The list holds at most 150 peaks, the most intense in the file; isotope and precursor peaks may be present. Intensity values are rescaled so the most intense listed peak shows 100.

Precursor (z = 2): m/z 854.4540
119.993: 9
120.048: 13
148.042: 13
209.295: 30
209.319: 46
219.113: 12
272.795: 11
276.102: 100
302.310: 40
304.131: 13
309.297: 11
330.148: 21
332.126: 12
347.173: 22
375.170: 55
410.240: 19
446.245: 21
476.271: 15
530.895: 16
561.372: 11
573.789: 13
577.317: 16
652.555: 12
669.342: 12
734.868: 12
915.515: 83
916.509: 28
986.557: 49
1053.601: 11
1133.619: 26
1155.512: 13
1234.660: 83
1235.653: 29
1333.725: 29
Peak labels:
  476.27 y4
  577.32 y5
  915.52 y9
  986.56 y10
  1133.62 y11
  1234.66 y12
  1333.73 y13
  276.10 b3
  375.17 b4
  410.24 b5-CH4SO
  347.17 a4
  219.11 internal FA
  304.13 internal GM[Oxidation]V
  1235.65 y12 isotope
Assignment: AGM[Oxidation]VVTFAPAAVTTEVK, probability 0.99
PTMs: oxidation on M3
Molecular formula: C76H126N18O24S
Mass error: +1.3 ppm
Explained intensity: 61%
Bonds covered: 8 of 16
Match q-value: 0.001
Observed mass: 1706.893 Da

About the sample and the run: Species listed for the study: Hordeum vulgare and Rhizopus arrhizus. Sample details: treatment: solid-state fermentation with Rhizopus oryzae; material: brewer's spent grain. Proteolysis was carried out with trypsin. Spectra were recorded on Q Exactive HF using HCD fragmentation.